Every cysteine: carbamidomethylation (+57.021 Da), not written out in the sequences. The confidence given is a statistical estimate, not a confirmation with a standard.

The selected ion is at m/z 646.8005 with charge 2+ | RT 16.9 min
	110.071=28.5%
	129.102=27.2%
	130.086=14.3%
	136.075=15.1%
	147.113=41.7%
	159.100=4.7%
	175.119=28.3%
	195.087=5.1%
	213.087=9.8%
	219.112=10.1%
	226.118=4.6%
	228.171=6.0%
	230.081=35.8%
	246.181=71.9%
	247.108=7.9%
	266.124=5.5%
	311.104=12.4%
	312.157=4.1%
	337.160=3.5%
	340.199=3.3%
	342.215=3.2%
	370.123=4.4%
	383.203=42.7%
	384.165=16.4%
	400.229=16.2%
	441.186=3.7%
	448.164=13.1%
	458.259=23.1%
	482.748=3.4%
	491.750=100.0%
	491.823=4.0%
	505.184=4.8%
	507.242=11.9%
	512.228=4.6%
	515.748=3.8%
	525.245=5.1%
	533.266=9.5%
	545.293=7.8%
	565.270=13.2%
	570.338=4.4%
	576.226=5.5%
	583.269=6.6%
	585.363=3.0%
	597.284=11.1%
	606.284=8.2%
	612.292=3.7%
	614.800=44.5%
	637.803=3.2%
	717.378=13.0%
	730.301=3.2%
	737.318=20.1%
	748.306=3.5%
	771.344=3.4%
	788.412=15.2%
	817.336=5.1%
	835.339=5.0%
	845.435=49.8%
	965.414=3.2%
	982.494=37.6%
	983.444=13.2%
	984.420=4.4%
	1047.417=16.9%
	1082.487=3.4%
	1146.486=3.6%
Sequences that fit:
- YM[Oxidation]HGAATSPDVK (confidence 99%)
Mods: oxidation on M2
Formula: C55H85N15O19S
Calculated monoisotopic mass: 1291.5867 Da
Mass error: -0.2 ppm
Cleavages seen: 9 of 11
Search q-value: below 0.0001
Protein match: Xylose isomerase (AXG93_4697s1180, A0A176VQA8)
Precursor neutral mass: 1291.586 Da
Order taken from the database: A6-T7, P9-D10
Annotation: 147.113 y1, 246.181 y2, 458.259 y4, 545.293 y5, 717.378 y7, 788.412 y8, 845.435 y9, 982.494 y10, 491.750 y10++, 565.270 y11++, 311.104 b2, 448.164 b3, 505.184 b4, 576.226 b5, 748.306 b7, 835.339 b8, 1047.417 b10, 1146.486 b11, 129.102 y1-H2O, 130.086 y1-NH3, 228.171 y2-H2O, 482.748 y10-H2O++, 533.266 y11-CH4SO++, 247.108 b2-CH4SO, 384.165 b3-CH4SO, 441.186 b4-CH4SO, 512.228 b5-CH4SO, 730.301 b7-H2O, 771.344 b8-CH4SO, 817.336 b8-H2O, 1082.487 b11-CH4SO, 614.800 p-CH4SO++, 195.087 internal-HG, 213.087 internal-PD, 266.124 internal-HGA, 312.157 internal-PDV, 337.160 internal-HGAA, 110.071 H immonium, 136.075 Y immonium

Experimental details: The biological material was derived from Marchantia polymorpha. Sample conditions: run type: fraction series; material: thallus with rhizoids; pooled conditions: Tak-1, Tak-2, Mpfer-1, Mpmri-1; extract: strong cation exchange fractionation; fraction: SCX fraction 8. The digesting enzyme was trypsin. Mass spectrometer: Q Exactive Plus. Fragmentation method: HCD.